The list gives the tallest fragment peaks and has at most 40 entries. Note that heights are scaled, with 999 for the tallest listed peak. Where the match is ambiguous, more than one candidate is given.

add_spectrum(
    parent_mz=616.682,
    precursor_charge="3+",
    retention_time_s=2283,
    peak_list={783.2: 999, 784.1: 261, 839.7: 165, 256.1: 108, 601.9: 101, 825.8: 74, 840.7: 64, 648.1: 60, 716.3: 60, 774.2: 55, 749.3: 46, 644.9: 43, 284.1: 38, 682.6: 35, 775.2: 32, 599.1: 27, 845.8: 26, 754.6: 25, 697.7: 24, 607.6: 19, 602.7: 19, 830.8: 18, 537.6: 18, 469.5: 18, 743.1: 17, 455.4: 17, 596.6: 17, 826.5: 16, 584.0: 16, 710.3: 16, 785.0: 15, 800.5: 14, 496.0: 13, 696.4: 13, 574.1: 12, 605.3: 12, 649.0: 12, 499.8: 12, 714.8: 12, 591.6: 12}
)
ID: [Carbamidomethyl]-LLGNVLVC[Propionamide]VLAHHFGK (0.80); alternatively something unlisted (0.20)
Neutral mass: 1847.024 Da
Peak assignments: 783.2 y14++, 839.7 y15++, 256.1 a2, 648.1 y11++, 284.1 b2, 754.6 y13++, 697.7 y12++

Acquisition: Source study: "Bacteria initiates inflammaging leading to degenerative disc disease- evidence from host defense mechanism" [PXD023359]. The biological material was derived from Homo sapiens. The sample: clinical group: degenerated disc. Digested with trypsin. For these measurements the instrument was LTQ Orbitrap Velos and fragmentation was done by CID. Low-resolution MS/MS; allow 0.5 m/z on fragment masses.